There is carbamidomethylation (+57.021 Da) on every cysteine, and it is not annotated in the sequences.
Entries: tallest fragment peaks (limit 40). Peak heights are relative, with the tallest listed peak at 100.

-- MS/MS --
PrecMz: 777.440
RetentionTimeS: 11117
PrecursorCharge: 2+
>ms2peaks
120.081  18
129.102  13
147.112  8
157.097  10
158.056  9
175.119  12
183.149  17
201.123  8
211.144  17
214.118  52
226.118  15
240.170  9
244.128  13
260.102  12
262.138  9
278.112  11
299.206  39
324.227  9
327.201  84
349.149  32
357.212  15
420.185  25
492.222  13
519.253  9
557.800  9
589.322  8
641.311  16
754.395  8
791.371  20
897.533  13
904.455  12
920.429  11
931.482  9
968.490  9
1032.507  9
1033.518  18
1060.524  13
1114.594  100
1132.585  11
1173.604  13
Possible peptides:
- [Carbamyl]-LGLIPLISDDIVDK - 99%
Mods: carbamylation on the N-terminus
Formula: C70H120N16O23
Intensity explained: 60%
Taxon: Homo sapiens
Measured neutral mass: 1552.865 Da
Peaks accounted for:
129.102 → a1
147.112 → y1
157.097 → b1
183.149 → internal IP-CO
201.123 → internal IS
211.144 → internal IP
214.118 → b2
244.128 → y2-H2O
262.138 → y2
299.206 → a3
324.227 → internal LIP
327.201 → b3
557.800 → y10²⁺
589.322 → y5
641.311 → internal PLISDD
791.371 → y7
904.455 → y8
1114.594 → y10

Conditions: The sample under study is from Homo sapiens. Experimental condition: run type: fraction series; strain: HEK293; material: cells; dose: 1 mg peptide; fraction: 01. Cleavage enzyme: trypsin. The technique used to fragment the peptides was HCD.